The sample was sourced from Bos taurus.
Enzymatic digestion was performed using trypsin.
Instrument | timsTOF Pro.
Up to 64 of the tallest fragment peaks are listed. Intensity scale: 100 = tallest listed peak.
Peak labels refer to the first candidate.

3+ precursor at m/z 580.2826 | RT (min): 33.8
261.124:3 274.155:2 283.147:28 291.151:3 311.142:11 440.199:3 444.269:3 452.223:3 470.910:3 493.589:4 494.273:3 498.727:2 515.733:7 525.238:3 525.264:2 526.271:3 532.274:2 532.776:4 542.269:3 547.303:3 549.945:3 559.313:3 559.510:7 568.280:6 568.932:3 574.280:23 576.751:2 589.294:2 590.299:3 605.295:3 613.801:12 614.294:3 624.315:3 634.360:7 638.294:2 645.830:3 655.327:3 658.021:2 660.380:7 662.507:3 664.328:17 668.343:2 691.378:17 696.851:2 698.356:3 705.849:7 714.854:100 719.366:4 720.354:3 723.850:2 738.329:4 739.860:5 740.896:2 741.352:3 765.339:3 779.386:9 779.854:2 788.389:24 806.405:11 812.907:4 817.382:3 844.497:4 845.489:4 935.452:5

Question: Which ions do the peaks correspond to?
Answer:
634.36 y5
691.38 y6 +G
806.41 y7 +N[Deamidated]
935.45 y8 +E
532.27 y9++ +K
613.80 y10++ +Y
664.33 y11++ +T
714.85 y12++ +T
788.39 y13++ +F
311.14 b2 +YF
605.30 y10-NH3++
655.33 y11-H2O++
705.85 y12-H2O++
779.39 y13-H2O++
515.73 b8-H2O++
283.15 a2
574.28 parent-H2O+++
261.12 internal PY

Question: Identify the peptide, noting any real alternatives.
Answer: YFTTYKEN[Deamidated]GPYNLK
Chance of being right: 99%
Other possibilities: none

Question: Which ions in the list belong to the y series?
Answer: y5, y6, y7, y8, y9, y10, y11, y12 and y13.

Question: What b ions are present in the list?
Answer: b2.

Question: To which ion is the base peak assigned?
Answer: The ion y12++ gives the peak at m/z 714.854; it corresponds to the last 12 residues (TTYKENGPYNLK), charge 2+.